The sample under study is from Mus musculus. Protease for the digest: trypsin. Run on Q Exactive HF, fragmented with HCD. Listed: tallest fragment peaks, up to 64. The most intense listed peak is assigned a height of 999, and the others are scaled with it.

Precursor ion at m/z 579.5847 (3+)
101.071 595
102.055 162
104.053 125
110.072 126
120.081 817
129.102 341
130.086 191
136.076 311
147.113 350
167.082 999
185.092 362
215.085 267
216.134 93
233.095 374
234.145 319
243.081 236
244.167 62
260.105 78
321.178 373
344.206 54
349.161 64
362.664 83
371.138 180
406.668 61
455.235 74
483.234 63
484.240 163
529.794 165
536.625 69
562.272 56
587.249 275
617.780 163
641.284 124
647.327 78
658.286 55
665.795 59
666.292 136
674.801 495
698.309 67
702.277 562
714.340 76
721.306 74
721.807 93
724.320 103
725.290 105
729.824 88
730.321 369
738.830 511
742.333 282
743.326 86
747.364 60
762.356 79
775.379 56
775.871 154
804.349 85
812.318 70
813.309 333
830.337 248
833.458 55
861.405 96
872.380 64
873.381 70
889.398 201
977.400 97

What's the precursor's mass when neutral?
Computed: 1735.732 Da. Method: (m/z − 1.00728) × 3.

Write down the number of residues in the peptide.
Residues: 14.

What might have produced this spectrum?
- EMQNRTFQDCYSSK - very high, 99%

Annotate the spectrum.
101.071 Q immonium, 102.055 a1, 104.053 M immonium, 120.081 F immonium, 129.102 y1-H2O, 130.086 y1-NH3, 136.076 Y immonium, 147.113 y1, 216.134 y2-H2O, 233.095 a2, 234.145 y2, 243.081 b2-H2O, 260.105 MQ internal, 321.178 y3, 371.138 b3-H2O, 406.668 y7-H2O++, 484.240 y4, 587.249 y5, 617.780 y10++, 641.284 b5-H2O, 665.795 y11-H2O++, 666.292 y11-NH3++, 674.801 y11++, 702.277 y6, 729.824 y12-H2O++, 730.321 y12-NH3++, 738.830 y12++, 742.333 b6-H2O, 804.349 y13++, 812.318 y7-H2O, 813.309 y7-NH3, 830.337 y7, 889.398 b7-H2O, 977.400 y8

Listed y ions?
y1, y2, y3, y4, y5, y6, y7, y8, y10, y11, y12 and y13.

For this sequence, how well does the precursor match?
Expected m/z 579.5837; deviation +1.6 ppm.